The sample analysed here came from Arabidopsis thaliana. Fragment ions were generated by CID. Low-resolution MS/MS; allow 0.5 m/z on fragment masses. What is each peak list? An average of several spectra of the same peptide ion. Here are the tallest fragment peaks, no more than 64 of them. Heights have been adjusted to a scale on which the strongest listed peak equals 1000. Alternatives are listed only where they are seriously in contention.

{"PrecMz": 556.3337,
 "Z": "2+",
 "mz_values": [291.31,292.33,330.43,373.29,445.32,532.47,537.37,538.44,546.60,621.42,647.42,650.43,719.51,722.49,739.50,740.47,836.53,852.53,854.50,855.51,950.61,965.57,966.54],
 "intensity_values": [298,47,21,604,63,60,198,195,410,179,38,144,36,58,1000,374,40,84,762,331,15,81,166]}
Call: (itraq4)-IDYLATK(itraq4) - high, 90%
Modified residues: an iTRAQ 4-plex tag on the N-terminus and an iTRAQ 4-plex tag on K7
Calculated mass: 1110.6528 Da
Bonds covered: 3 of 6
Taxon: Arabidopsis thaliana
Residues whose order the peaks leave open: Y3-T6
Annotation: y_1 +K(itraq4) at 291.31 | y_5 at 739.50 | y_6 +D at 854.50 | b_2 +(itraq4)-ID at 373.29 | y_3-H2O at 445.32 | y_5-NH3 at 722.49 | y_6-H2O at 836.53 | a_4 at 621.42 | y_5 isotope at 740.47 | y_6 isotope at 855.51